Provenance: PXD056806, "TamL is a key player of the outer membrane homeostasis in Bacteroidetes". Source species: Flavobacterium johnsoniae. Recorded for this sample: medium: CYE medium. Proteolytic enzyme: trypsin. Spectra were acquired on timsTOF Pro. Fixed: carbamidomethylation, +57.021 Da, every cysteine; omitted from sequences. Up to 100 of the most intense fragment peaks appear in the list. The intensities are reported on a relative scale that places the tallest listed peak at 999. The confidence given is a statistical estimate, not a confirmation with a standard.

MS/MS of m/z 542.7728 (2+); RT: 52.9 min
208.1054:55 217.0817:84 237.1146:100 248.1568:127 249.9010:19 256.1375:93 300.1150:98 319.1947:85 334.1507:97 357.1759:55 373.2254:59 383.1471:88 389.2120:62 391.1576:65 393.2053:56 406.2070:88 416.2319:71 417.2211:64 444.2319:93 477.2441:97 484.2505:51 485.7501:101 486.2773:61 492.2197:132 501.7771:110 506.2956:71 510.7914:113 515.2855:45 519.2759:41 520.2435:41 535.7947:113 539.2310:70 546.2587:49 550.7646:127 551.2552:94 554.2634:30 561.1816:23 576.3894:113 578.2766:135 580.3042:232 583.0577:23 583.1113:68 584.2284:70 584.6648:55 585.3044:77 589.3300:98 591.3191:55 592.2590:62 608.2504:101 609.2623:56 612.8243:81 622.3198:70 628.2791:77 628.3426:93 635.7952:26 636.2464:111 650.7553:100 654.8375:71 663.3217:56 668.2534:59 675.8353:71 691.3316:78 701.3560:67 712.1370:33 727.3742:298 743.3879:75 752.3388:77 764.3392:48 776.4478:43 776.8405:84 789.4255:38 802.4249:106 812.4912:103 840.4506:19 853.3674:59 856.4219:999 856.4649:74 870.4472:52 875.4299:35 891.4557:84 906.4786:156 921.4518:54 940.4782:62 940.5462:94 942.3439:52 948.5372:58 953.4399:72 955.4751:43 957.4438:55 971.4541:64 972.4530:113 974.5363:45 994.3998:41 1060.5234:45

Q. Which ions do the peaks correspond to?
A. [(248.1568, "y_2+"), (319.1947, "y_3+"), (580.3042, "y_5+"), (727.3742, "y_6+"), (856.4219, "y_7+"), (971.4541, "y_8+"), (953.4399, "y_8-H2O+"), (391.1576, "internal EFN")]

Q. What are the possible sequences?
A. LDEFNFATK (confidence 0.99)

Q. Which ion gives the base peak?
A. What appears at m/z 856.4219 is y_7+, namely the last 7 residues (EFNFATK), charge 1+.